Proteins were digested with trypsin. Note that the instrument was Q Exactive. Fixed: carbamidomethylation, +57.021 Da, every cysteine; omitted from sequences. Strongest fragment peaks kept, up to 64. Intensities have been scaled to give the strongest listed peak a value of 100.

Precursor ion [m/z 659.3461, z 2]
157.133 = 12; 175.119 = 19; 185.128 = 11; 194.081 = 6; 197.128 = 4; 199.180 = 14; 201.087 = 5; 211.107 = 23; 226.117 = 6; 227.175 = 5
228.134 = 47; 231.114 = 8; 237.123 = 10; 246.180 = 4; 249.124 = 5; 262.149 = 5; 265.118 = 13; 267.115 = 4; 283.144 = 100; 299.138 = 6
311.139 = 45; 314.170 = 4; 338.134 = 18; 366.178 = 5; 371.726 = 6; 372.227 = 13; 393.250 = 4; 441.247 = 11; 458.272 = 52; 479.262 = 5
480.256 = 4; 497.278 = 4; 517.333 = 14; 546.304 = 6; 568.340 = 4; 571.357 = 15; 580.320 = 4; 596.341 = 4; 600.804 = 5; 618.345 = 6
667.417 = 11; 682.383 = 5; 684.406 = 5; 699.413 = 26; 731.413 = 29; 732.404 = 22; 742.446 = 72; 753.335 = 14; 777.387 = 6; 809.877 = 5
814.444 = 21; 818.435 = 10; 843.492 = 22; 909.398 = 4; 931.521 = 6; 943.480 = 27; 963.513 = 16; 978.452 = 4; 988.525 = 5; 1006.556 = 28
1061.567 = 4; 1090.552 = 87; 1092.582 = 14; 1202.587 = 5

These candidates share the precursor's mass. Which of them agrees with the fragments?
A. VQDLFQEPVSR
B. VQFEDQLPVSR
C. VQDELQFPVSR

It's B: VQFEDQLPVSR. b and y ions with a match: 5 for A, 9 for B and 5 for C.

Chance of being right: 99%
Assignments: {"175.119": "y1", "262.149": "y2", "458.272": "y4", "571.357": "y5", "699.413": "y6", "814.444": "y7", "943.480": "y8", "1090.552": "y9", "228.134": "b2", "441.247": "y4-NH3", "682.383": "y6-NH3", "600.804": "y10-H2O++", "211.107": "b2-NH3"}